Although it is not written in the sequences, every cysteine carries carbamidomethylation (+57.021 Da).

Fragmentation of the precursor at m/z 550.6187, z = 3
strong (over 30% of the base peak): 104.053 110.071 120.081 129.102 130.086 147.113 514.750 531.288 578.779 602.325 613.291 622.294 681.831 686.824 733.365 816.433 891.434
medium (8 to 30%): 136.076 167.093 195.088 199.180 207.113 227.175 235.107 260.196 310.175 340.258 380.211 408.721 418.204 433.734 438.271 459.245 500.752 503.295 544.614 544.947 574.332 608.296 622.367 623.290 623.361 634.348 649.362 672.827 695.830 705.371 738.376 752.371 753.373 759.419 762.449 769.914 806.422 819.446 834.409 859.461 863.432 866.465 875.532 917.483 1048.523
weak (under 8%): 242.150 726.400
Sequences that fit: {"RSSSLAMTGHAGSFIK": "99%"}
Modifications: none
Formula: C70H116N22O22S
Calculated monoisotopic mass: 1648.8355 Da
Precursor error: -0.8 ppm
Intensity explained: 76%
Bonds covered: 11 of 15
Source protein: Prickle-like protein 2 (PRICKLE2, Q7Z3G6)
Location: 451-466
Neutral mass: 1648.834 Da
Labelled peaks: y_1 at 147.113 | y_2 at 260.196 | y_7 at 759.419 | y_7++ at 380.211 | y_8 at 816.433 | y_8++ at 408.721 | y_9 at 917.483 | y_9++ at 459.245 | y_10 at 1048.523 | b_4 at 418.204 | b_5 at 531.288 | b_6 at 602.325 | b_7 at 733.365 | b_8 at 834.409 | b_9 at 891.434 | b_10++ at 514.750 | b_12++ at 578.779 | b_13++ at 622.294 | b_14++ at 695.830 | b_15++ at 752.371 | y_1-H2O at 129.102 | y_1-NH3 at 130.086 | b_13-H2O++ at 613.291 | b_14-H2O++ at 686.824 | a_5 at 503.295 | a_6 at 574.332 | a_7 at 705.371 | a_8 at 806.422 | parent-H2O+++ at 544.614 | parent-NH3+++ at 544.947 | internal-GH-CO at 167.093 | internal-GH at 195.088 | internal-SF-CO at 207.113 | internal-SF at 235.107 | immonium M at 104.053 | immonium H at 110.071 | immonium F at 120.081

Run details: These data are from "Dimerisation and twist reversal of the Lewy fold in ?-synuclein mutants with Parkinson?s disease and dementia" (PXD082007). The sample analysed here came from Homo sapiens. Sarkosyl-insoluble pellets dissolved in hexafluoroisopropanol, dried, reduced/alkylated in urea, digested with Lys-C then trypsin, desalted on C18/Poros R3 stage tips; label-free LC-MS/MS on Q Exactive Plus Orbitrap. For digestion, trypsin was used. Which fragmentation method? HCD.